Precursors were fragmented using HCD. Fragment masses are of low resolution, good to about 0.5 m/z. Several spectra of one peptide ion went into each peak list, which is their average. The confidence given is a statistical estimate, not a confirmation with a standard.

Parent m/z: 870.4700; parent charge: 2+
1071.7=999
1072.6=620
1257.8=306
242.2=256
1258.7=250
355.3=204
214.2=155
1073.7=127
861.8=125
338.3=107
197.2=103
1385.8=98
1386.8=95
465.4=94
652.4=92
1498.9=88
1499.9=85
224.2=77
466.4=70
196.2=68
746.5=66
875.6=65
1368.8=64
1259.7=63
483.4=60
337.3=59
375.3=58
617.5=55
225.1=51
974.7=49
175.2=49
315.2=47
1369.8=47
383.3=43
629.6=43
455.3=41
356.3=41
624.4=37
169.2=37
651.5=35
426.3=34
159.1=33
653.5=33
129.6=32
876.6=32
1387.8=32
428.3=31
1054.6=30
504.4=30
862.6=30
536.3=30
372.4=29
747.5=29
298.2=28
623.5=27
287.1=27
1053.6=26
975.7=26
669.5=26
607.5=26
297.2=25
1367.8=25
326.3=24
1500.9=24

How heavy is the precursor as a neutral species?
It is 1738.925 Da, since (m/z − 1.00728) × 2 gives that value.

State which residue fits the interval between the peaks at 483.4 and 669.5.
A residue mass of 186.1, that of tryptophan (W), matches the observed gap of 186.1.

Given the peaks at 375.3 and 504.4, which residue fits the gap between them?
A difference of 129.1 is observed; it matches glutamate (E), residue mass 129.0.

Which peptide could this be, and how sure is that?
QLLQWPVEEIESLR (high, 99%)

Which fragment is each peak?
175.2 [y1]; 375.3 [y3]; 504.4 [y4]; 617.5 [y5]; 746.5 [y6]; 875.6 [y7]; 974.7 [y8]; 1071.7 [y9]; 536.3 [y9(2+)]; 1257.8 [y10]; 629.6 [y10(2+)]; 1385.8 [y11]; 1498.9 [y12]; 242.2 [b2]; 355.3 [b3]; 483.4 [b4]; 669.5 [b5]; 1053.6 [y9-H2O]; 1054.6 [y9-NH3]; 1367.8 [y11-H2O]; 1368.8 [y11-NH3]; 224.2 [b2-H2O]; 337.3 [b3-H2O]; 338.3 [b3-NH3]; 465.4 [b4-H2O]; 651.5 [b5-H2O]; 652.4 [b5-NH3]; 214.2 [a2]; 455.3 [a4]; 861.8 [precursor-H2O(2+)]; 159.1 [imm(W)]; 356.3 [b3 isotope]; 653.5 [b5-NH3 isotope]; 747.5 [y6 isotope]; 876.6 [y7 isotope]; 975.7 [y8 isotope]; 1072.6 [y9 isotope]; 1258.7 [y10 isotope]; 1369.8 [y11-NH3 isotope]; 1386.8 [y11 isotope]; 1499.9 [y12 isotope]

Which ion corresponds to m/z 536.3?
The annotation at m/z 536.3 is y9(2+), which stands for the last 9 residues (PVEEIESLR), charge 2+.